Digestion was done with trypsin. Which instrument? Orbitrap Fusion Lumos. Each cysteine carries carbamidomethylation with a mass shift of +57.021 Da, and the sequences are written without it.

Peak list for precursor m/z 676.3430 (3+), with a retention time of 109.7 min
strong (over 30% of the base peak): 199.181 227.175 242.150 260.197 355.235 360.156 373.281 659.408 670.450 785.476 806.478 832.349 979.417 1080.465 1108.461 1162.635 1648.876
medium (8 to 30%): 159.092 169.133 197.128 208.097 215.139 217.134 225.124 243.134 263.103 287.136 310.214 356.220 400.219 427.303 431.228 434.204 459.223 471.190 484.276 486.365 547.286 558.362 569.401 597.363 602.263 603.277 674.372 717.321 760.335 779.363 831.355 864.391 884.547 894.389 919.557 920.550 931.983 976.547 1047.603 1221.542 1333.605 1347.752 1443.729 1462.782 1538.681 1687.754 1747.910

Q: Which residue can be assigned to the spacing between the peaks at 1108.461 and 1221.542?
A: The gap is 113.081, which matches leucine or isoleucine (L/I), residue mass 113.084.

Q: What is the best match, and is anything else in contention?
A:
1) KPDFDNDFEIFTNAILK	0.99

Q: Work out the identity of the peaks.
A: 260.197 is y2, 373.281 is y3, 558.362 is y5, 659.408 is y6, 806.478 is y7, 919.557 is y8, 603.277 is b5, 717.321 is b6, 832.349 is b7, 979.417 is b8, 1108.461 is b9, 1221.542 is b10, 1080.465 is a9, 287.136 is internal TNA, 360.156 is internal PDF, 400.219 is internal TNAI, 434.204 is internal FTNA

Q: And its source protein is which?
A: AAA+ ATPase domain-containing protein (g.40553, A0A1B6F8M3, Cuerna arida), residues 434 to 450 (other genes whose proteins hold it: 1).

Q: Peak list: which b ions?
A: b5, b6, b7, b8, b9 and b10.

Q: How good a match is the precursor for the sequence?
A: Theory gives m/z 676.3422; the error is then +1.2 ppm.

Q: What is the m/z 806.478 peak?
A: m/z 806.478 is y7: the last 7 residues (FTNAILK), charge 1+.